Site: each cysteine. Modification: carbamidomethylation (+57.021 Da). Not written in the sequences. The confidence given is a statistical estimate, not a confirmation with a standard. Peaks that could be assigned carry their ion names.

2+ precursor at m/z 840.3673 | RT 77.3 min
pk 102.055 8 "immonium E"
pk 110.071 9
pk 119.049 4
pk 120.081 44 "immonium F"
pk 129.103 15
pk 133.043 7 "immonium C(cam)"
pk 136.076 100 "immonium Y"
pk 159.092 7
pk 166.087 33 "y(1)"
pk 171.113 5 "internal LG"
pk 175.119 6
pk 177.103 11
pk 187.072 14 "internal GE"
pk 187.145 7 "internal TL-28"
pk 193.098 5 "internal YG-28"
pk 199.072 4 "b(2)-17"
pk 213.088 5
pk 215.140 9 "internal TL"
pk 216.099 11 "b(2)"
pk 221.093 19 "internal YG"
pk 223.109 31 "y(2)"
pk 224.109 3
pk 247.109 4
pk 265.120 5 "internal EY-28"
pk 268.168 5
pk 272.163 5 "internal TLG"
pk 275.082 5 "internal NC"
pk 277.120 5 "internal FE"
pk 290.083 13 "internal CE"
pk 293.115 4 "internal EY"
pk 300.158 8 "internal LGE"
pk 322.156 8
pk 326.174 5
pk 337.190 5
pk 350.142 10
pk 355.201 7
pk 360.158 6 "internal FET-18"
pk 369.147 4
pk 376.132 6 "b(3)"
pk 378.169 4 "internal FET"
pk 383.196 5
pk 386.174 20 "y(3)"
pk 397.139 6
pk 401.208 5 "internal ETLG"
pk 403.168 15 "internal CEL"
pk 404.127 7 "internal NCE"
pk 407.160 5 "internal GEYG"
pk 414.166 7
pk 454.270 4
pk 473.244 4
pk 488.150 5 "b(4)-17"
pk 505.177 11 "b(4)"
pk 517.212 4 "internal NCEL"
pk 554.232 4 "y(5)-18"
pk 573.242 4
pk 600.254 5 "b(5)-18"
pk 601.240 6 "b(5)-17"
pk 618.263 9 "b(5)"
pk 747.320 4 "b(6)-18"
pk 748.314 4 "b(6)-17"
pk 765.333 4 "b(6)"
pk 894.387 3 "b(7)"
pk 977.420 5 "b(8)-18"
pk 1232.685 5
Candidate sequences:
* TNCELFETLGEYGF, confident
Chemical formula: C75H106N16O26S | Monoisotopic mass: 1678.7185 Da | Mass error: +0.9 ppm | Intensity explained: 77% | Bonds covered: 9 of 13 | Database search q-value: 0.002 | Taxon: Zalophus californianus | Measured neutral mass: 1678.720 Da | Residues whose order the peaks leave open: T1-N2, T8-E11

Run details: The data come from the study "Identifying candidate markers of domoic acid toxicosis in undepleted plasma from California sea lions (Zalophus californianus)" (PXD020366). The analysed material came from Zalophus californianus. Experimental condition: material: plasma, undepleted. Digest: trypsin. The instrument was Orbitrap Fusion Lumos.